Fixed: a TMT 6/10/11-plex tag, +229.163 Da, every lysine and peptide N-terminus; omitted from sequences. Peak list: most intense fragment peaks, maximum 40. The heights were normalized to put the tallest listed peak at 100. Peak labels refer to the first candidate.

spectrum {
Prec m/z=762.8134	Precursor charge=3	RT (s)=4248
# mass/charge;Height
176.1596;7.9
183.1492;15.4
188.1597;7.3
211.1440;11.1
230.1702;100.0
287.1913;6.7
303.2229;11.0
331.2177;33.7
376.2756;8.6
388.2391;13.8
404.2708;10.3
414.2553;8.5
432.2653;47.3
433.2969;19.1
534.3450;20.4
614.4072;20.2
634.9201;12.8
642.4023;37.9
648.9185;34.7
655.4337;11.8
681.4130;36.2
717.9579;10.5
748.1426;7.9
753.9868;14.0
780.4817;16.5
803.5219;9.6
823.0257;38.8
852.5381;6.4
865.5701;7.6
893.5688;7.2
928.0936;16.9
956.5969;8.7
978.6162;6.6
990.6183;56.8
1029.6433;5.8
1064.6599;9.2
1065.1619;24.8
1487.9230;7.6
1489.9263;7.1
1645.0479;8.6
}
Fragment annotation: 183.1492 int. PI-CO, 211.1440 int. PI, 230.1702 intact tag, 303.2229 a1, 331.2177 b1, 376.2756 y1, 404.2708 a2, 414.2553 b2-H2O, 432.2653 b2, 433.2969 y2, 534.3450 y3, 614.4072 a4, 642.4023 b4, 648.9185 b8²⁺, 655.4337 int. PISK, 681.4130 y4, 717.9579 y9²⁺, 753.9868 b10²⁺, 780.4817 y5, 803.5219 b11²⁺, 823.0257 y11²⁺, 852.5381 b6, 865.5701 int. PIPISK, 893.5688 y6, 928.0936 y13²⁺, 978.6162 y14²⁺, 990.6183 y7, 1489.9263 b10-NH3, 1645.0479 y11
Proposed sequence: TTPIPISKPLVFTGK
Conf.: very high, 99%
Alternative assignments: none found
Modifications: only the fixed ones
Chemical formula: C100[13C]12H187N20[15N]3O26
Calculated mass: 2285.4331 Da
Error: -6.4 ppm
Intensity explained: 85%
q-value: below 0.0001
Observed mass: 2285.418 Da
Order not fixed by the main ion series: P3-I4, P5-I6, S7-K8

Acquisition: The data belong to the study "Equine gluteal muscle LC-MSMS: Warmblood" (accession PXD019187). organism=Equus caballus. Digested with trypsin. The mass spectrometer was Q Exactive HF.